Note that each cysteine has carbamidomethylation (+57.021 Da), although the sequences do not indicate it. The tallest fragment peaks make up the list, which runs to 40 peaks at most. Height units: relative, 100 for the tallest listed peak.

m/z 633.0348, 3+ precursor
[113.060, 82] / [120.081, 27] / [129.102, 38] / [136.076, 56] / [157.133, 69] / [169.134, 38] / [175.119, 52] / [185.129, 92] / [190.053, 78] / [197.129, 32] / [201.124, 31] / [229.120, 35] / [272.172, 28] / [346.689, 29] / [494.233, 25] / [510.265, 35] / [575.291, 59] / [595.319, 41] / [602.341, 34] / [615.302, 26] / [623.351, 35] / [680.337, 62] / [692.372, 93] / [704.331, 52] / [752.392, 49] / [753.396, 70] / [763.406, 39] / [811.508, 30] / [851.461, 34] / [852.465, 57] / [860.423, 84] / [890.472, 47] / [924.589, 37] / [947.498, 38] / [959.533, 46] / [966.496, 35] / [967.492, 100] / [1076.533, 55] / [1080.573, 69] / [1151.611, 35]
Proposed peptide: KGGILAIASLIGVEGGNATR [fairly confident]
PTMs: none
Calculated monoisotopic mass: 1896.0793 Da
Cleavages seen: 6 of 19
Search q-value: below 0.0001
From protein: Serine/threonine-protein kinase mTOR (MTOR, P42345)
Protein's organism: Homo sapiens
Precursor neutral mass: 1896.083 Da
Order taken from the database: K1-S9, G12-V13, G15-T19
Peak assignments: 175.119 (y1), 575.291 (y6), 704.331 (y7), 811.508 (b9), 860.423 (y9), 924.589 (b10)

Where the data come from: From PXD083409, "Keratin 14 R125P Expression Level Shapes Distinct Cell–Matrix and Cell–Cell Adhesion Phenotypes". Organism: Homo sapiens. Conditions of this sample: material: integrin adhesion complexes from keratinocytes; time: 72 h culture; extract: DTBP-crosslinked integrin adhesion complex isolation, in-gel trypsin digestion. Enzyme used for proteolysis: trypsin. The peptides were measured on Q Exactive HF.